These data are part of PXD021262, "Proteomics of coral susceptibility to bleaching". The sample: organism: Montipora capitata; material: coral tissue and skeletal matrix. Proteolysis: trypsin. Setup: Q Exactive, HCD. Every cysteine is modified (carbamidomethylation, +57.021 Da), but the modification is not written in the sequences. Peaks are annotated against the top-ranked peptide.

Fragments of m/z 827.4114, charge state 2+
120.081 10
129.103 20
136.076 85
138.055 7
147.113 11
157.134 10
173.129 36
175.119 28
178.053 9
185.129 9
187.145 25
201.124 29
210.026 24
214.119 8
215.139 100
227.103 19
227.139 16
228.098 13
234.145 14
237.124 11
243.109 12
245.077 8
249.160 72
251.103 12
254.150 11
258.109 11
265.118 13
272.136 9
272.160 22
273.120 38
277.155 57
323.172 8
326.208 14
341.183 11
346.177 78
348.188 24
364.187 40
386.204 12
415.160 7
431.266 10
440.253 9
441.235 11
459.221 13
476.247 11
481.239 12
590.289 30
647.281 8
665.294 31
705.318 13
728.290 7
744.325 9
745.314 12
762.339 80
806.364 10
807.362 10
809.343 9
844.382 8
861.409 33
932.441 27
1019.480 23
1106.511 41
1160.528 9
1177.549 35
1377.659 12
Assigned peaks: 147.113 = y_1 +K, 234.145 = y_2 +S, 348.188 = y_3 +N, 476.247 = y_4 +Q, 590.289 = y_5 +N, 705.318 = y_6 +D, 762.339 = y_7 +G, 861.409 = y_8 +V, 932.441 = y_9 +A, 1019.480 = y_10 +S, 1106.511 = y_11 +S, 1177.549 = y_12 +A, 1377.659 = y_14 +SI, 277.155 = b_2 +LY, 364.187 = b_3 +S, 129.103 = y_1-18, 459.221 = y_4-17, 744.325 = y_7-18, 745.314 = y_7-17, 844.382 = y_8-17, 1160.528 = y_12-17, 346.177 = b_3-18, 249.160 = a_2, 157.134 = IA-28 internal, 173.129 = SI-28 internal, 185.129 = IA internal, 201.124 = SI internal, 243.109 = NQ internal, 251.103 = YS internal, 254.150 = SIA-18 internal, 272.160 = SIA internal, 415.160 = GDNQ internal, 136.076 = imm(Y)
Interpretation: LYSIASSAVGDNQNSK (very high, 99%)
Modifications: none
Elemental formula: C69H112N20O27
Precursor mass error: +4.6 ppm
Matched intensity: 64%
Measured neutral mass: 1652.808 Da
Order not shown by the fragments: L1-Y2